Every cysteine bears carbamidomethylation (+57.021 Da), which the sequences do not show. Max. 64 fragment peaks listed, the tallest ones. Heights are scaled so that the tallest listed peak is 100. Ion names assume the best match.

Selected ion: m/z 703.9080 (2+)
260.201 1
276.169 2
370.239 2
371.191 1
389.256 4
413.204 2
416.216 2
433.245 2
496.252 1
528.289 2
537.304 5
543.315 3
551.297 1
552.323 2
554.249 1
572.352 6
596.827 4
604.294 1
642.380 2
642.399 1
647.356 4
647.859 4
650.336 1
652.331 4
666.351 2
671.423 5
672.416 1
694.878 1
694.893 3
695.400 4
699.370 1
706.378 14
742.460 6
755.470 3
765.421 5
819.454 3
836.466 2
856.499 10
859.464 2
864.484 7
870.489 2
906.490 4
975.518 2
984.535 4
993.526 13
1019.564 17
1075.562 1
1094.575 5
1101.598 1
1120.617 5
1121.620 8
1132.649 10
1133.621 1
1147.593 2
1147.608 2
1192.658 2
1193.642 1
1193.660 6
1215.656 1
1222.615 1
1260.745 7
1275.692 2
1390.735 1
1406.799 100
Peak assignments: 260.201 y2 | 537.304 y4 | 652.331 y5 | 765.421 y6 | 864.484 y7 | 993.526 y8 | 1121.620 y9 | 1192.658 y10 | 596.827 y10++ | 647.356 y11++ | 543.315 b5 | 642.380 b6 | 755.470 b7 | 870.489 b8 | 984.535 b9 | 1147.593 b10 | 975.518 y8-H2O | 1275.692 y11-H2O | 694.893 p-H2O++ | 1406.799 p | 647.859 y11++ iso1 | 695.400 p-H2O++ iso1
Rank 1: LTAKEVIDNYLK (confidence 45%); alternatively LTAKEVIDNYIK (confidence 45%)
Leucine and isoleucine cannot be told apart here.
Precursor neutral mass: 1405.801 Da
Apparently also in the isolation window: FKLYNAVGQLVR [z=2] - 276.169 b2 | 389.256 b3 | 552.323 b4 | 572.352 y5 | 671.423 y6 | 742.460 y7 | 836.466 b7 | 856.499 y8 | 1019.564 y9 | 1132.649 y10 | 1260.745 y11

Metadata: Source species: Chryseobacterium nematophagum. Conditions of this sample: material: culture supernatant (secreted proteins); genotype: wild type; time: overnight culture; extract: TCA precipitation. The protease here was trypsin. MS instrument: timsTOF HT.